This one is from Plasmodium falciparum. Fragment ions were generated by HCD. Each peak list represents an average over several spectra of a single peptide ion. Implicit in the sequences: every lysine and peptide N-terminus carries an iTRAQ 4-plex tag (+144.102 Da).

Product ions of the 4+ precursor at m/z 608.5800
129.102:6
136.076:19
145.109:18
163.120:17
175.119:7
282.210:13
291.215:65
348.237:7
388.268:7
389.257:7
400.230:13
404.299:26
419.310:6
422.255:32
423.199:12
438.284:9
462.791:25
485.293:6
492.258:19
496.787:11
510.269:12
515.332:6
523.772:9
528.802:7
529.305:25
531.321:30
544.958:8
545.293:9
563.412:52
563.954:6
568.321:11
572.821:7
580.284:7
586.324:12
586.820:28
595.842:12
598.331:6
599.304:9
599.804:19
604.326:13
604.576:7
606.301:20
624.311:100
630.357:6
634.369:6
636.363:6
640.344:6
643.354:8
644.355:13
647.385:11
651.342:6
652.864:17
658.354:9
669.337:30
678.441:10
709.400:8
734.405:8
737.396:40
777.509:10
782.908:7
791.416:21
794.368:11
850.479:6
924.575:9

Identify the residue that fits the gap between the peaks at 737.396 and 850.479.
Measured gap 113.083 versus residue mass 113.084: a match to leucine or isoleucine (L/I).

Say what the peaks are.
624.311 [b4] | 291.215 [y1] | 563.412 [y2] | 737.396 [b5] | 531.321 [y6 2+] | 462.791 [y5 2+] | 791.416 [y10 2+] | 606.301 [b4-H2O] | 492.258 [b3-H2O] | 136.076 [Imm-Y] | 145.109 [tag ion] | 652.864 [y8 2+] | 282.210 [y2 2+] | 644.355 [y8-NH3 2+] | 604.326 [p-NH3 4+] | 595.842 [y7 2+] | 510.269 [b3] | 777.509 [y4] | 678.441 [y3] | 924.575 [y5] | 709.400 [a5] | 782.908 [y10-NH3 2+] | 604.576 [p-NH3 4+ 13C] | 389.257 [y4 2+] | 634.369 [internal-FVDK] | 850.479 [b6]

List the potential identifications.
- TYTNLLNYNEHFVDKK (confidence 0.99)

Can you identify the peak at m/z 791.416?
m/z 791.416 corresponds to y10 2+, i.e. the last 10 residues (NYNEHFVDKK), charge 2+.

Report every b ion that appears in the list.
b3, b4, b5 and b6.